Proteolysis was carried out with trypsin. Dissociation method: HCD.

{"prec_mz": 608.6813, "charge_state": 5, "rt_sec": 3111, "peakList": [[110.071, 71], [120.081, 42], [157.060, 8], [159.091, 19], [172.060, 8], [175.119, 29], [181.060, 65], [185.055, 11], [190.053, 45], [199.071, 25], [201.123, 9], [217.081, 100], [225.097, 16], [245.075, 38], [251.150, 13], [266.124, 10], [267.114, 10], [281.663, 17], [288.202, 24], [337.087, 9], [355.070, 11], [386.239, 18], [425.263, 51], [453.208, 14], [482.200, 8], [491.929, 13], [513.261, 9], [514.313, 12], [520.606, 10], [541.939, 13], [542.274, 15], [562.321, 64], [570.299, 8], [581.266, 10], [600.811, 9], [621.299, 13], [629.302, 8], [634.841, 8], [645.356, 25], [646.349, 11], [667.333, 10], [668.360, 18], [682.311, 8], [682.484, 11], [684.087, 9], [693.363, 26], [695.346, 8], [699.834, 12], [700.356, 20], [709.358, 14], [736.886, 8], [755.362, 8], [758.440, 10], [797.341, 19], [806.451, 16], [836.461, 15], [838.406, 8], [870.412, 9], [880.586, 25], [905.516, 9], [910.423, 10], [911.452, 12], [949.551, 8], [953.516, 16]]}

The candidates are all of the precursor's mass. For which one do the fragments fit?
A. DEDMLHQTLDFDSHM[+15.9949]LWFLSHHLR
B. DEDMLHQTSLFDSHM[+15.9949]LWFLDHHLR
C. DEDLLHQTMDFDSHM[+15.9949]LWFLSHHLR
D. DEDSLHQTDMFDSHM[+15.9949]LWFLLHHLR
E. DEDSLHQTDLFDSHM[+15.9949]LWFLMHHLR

Choice E, DEDSLHQTDLFDSHM[+15.9949]LWFLMHHLR. How many b and y ions match? 6 for A, 6 for B, 6 for C, 6 for D and 13 for E.

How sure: 0.99
Annotated peaks:
  110.07 immonium H
  120.08 immonium F
  159.09 immonium W
  175.12 y1
  201.12 int SL
  217.08 a2
  225.10 int SH
  245.08 b2
  251.15 int LH
  266.12 int HQ
  281.66 y4++
  288.20 y2
  425.26 y3
  453.21 int DSLH
  482.20 int HQTD
  541.94 y12+++
  542.27 y12+++ 13C
  562.32 y4
  570.30 y8++
  629.30 y14+++
  668.36 y10-CH4SO++
  693.36 y5
  700.36 y10++
  806.45 y6
  953.52 y7